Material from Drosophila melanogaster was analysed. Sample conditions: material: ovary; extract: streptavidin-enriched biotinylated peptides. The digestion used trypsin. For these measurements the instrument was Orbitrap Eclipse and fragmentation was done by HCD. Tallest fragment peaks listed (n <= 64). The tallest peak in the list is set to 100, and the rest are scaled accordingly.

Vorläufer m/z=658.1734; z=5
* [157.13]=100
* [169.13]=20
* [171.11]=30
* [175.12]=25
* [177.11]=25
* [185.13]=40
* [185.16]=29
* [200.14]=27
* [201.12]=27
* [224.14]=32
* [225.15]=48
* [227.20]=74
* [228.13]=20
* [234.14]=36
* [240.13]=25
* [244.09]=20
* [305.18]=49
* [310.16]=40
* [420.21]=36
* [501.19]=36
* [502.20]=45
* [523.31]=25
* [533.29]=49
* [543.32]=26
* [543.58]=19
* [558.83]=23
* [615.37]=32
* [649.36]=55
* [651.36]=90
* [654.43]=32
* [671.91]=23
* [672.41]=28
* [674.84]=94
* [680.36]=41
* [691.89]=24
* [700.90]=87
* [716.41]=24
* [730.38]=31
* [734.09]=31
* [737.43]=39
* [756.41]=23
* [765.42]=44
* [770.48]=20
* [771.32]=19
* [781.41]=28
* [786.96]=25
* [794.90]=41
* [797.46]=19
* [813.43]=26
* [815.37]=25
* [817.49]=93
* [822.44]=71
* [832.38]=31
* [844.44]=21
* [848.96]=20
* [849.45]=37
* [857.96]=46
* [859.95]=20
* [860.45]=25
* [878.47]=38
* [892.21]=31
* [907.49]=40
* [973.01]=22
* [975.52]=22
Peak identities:
a2+	157.13
b7+	817.49
y12++	651.36
y13++	700.90
y15++	822.44
y3+	305.18
y5+	533.29
y16++	857.96
y14++	765.42
y6+	680.36
y17++	907.49
b2+	185.13
b13++	737.43
y8+	878.47
y16-NH3++	849.45
y4+	420.21
y2+	234.14
b11++	615.37
b6+	654.43
VA internal	171.11
y7+	781.41
b12++ 13C	672.41
LS internal	201.12
NI-CO internal	200.14
y15-H2O++	813.43
y8-H2O+	860.45
b14++	786.96
y13-H2O++	691.89
b10++	558.83
y14-H2O++	756.41
b12++	671.91
y18++	973.01
y9+	975.52
NI internal	228.13
y16-H2O++	848.96
NE internal	244.09
Rank 1: AILSRLYGKNILMVANEVGRLPPTFLDASK (confidence 0.99)
Theoretical neutral mass: 3285.8271 Da; Precursor error: +1.1 ppm; Protein match: ATP synthase subunit gamma, mitochondrial (ATPsyngamma, O01666); Protein positions: 138-167; Observed mass: 3285.831 Da; Order not shown by the fragments: A1-I2, L3-L6, G8-N10, G19-L21, S29-K30